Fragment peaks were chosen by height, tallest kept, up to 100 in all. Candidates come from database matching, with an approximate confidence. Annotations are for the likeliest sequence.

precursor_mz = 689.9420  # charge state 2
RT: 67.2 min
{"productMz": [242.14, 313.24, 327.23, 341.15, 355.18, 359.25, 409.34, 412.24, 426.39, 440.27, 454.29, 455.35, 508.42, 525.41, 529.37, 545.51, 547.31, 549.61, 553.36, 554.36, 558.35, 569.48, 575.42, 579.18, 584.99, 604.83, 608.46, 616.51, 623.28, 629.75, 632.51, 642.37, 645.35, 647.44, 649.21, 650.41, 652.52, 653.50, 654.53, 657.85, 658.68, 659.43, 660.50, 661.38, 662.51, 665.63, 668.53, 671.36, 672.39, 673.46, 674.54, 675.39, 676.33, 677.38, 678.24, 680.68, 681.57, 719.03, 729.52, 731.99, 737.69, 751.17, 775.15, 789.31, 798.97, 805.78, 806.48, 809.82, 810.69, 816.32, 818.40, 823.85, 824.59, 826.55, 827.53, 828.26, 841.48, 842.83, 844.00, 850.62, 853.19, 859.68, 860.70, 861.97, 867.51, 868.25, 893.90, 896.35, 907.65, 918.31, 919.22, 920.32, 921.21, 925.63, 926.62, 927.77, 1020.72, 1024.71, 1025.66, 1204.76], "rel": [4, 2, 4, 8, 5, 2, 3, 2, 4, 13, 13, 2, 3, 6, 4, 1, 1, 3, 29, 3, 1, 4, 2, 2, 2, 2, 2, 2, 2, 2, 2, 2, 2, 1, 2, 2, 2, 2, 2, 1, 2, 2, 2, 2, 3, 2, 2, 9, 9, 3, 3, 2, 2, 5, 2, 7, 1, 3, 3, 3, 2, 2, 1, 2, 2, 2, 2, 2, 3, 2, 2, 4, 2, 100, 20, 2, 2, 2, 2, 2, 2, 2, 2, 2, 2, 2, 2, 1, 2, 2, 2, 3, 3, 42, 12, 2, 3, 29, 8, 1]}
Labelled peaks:
- y5, 529.37
- y6, 642.37
- y7, 729.52
- y8, 826.55
- y9, 925.63
- y10, 1024.71
- y11++, 569.48
- b3, 242.14
- b4, 355.18
- b5, 454.29
- b6, 553.36
- b9, 850.62
- b11, 1020.72
- y3-H2O, 341.15
- a4, 327.23
- a5, 426.39
- a6, 525.41
- b6 isotope, 554.36
- y8 isotope, 827.53
- y9 isotope, 926.62
- y10 isotope, 1025.66
Candidate: IGAIVVPSLGIALR, 0.99
Modifications: none; Calculated mass: 1377.8708 Da; Matched intensity: 61%; Neutral mass: 1377.869 Da; Residues the ladder does not order: I1-A3, G10-I11, A12-R14

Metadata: Sample conditions: run type: fraction series; organism: Methanosaeta and Candidatus Velamenicoccus archaeovorus (enrichment culture); material: cells; medium: methanogenic medium with limonene as carbon source; extract: 10 000 S pellet (10kS cells); fraction: gel slice 02. Proteins were subjected to digestion with trypsin. Data were collected with CID fragmentation on LTQ Orbitrap Velos. Fragment m/z values are accurate only to about 0.5.